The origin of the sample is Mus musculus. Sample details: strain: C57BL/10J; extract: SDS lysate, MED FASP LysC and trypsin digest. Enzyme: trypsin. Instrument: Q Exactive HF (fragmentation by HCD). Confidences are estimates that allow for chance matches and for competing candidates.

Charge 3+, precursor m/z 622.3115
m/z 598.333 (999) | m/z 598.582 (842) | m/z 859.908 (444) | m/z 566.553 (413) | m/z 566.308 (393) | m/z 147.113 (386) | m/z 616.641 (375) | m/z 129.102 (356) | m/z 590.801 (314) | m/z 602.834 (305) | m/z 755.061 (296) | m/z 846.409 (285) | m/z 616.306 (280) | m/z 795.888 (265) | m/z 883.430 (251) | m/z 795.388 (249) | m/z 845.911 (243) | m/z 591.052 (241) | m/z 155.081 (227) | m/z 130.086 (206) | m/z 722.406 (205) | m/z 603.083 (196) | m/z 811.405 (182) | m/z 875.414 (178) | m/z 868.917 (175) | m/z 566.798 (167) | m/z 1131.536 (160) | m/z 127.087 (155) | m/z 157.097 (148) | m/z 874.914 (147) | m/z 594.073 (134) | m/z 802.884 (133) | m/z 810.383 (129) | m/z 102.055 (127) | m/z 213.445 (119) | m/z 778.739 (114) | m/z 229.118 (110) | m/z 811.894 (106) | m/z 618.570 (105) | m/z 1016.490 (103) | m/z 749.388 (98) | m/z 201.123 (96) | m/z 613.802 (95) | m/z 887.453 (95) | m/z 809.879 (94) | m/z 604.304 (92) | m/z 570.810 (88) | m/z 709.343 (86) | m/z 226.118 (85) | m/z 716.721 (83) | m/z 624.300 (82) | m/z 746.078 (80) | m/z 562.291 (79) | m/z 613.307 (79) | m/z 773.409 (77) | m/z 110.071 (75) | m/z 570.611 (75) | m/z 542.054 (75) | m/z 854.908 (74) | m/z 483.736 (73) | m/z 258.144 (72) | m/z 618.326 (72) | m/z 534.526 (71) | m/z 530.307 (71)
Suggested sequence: VGSPSSRIDRADFSNEK [0.90]
Molecular formula: C77H125N25O29; Theoretical neutral mass: 1863.9075 Da; Error: +2.8 ppm; Matched intensity: 38%; Bonds covered: 7 of 16; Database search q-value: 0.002; From protein: Acylphosphatase-2 (Acyp2, P56375); Protein positions: 76-92; Protein's organism: Mus musculus; Observed mass: 1863.913 Da; Order not fixed by the main ion series: P4-D9, R10-D12, F13-N15
What each peak is: [(102.055, "E immonium"), (129.102, "a2"), (130.086, "y1-NH3"), (147.113, "y1"), (157.097, "b2"), (226.118, "b3-H2O"), (258.144, "y2-H2O"), (483.736, "y8^2"), (616.306, "p-H2O^3"), (616.641, "p-NH3^3"), (624.300, "y5"), (795.388, "b15^2"), (795.888, "b15^2+i"), (802.884, "y14-NH3^2"), (811.405, "y14^2"), (845.911, "y15-H2O^2"), (846.409, "y15-NH3^2"), (854.908, "y15^2"), (859.908, "b16^2"), (874.914, "y16-NH3^2"), (875.414, "y16-NH3^2+i"), (883.430, "y16^2")]